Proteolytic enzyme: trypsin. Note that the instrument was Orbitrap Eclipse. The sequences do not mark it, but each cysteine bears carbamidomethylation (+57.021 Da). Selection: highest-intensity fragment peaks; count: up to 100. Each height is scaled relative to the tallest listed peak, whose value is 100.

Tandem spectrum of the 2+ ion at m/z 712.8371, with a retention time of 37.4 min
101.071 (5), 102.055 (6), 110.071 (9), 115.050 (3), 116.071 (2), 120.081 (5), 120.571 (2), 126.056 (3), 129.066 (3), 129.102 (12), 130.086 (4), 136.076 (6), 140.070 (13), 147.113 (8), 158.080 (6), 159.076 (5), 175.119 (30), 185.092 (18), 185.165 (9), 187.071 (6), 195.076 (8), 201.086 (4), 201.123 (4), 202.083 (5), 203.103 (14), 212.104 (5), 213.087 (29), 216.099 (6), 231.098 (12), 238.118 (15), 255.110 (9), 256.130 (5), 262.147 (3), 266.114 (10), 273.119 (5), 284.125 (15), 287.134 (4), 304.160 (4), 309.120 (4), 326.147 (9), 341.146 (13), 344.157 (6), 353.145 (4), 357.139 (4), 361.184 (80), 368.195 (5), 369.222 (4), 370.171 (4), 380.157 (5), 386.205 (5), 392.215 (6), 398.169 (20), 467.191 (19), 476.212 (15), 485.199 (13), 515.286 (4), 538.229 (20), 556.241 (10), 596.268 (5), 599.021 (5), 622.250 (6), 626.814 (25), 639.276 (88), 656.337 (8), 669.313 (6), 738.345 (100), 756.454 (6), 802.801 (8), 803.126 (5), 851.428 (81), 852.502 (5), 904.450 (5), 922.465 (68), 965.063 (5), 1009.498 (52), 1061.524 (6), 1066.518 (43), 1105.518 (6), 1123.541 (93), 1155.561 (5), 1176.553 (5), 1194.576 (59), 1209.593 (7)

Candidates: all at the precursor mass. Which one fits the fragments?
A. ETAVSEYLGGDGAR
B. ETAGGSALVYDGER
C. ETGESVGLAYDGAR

Answer: B (ETAGGSALVYDGER).

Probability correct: 0.99
Peak annotations: {"int. AG-28": 101.07, "a(1)": 102.06, "int. GG": 115.05, "int. AG": 129.07, "Y immonium": 136.08, "int. SA": 159.08, "y(1)": 175.12, "int. GE": 187.07, "int. GGS": 202.08, "a(2)": 203.10, "b(2)-18": 213.09, "int. GSA": 216.10, "b(2)": 231.10, "int. AGGS": 273.12, "b(3)-18": 284.13, "y(2)-17": 287.13, "y(2)": 304.16, "b(4)-18": 341.15, "y(3)-17": 344.16, "y(3)": 361.18, "b(5)-18": 398.17, "y(4)": 476.21, "b(6)-18": 485.20, "b(7)-18": 556.24, "y(5)-17": 622.25, "y(5)": 639.28, "y(6)": 738.35, "y(7)": 851.43, "y(8)-18": 904.45, "y(8)": 922.47, "y(9)": 1009.50, "y(10)": 1066.52, "y(11)": 1123.54, "y(12)": 1194.58}